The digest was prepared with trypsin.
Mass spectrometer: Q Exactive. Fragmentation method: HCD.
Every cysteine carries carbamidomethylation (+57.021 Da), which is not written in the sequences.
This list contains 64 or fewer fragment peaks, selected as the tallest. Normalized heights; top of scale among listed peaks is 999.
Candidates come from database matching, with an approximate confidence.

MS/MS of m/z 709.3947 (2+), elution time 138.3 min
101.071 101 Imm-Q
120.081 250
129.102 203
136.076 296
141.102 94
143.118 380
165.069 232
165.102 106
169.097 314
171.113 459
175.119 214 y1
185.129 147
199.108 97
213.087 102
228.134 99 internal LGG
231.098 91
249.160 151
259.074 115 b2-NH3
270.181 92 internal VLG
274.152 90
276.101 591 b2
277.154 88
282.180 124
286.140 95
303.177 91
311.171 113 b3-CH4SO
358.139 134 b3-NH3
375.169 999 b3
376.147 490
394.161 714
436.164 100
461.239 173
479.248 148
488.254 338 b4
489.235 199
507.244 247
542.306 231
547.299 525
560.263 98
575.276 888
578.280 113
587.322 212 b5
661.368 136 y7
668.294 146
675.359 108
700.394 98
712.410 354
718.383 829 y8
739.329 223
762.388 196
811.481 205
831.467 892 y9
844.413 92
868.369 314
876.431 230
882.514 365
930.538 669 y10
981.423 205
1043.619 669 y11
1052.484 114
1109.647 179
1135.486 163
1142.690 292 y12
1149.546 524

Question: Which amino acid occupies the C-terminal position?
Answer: The residue is arginine (R).

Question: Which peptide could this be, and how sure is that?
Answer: M(+15.99)QVLVLGGTGTLGR
Estimated confidence: high, 99%
Other contenders: n/a

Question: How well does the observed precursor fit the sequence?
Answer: Calculated m/z: 709.3952; error: -0.7 ppm.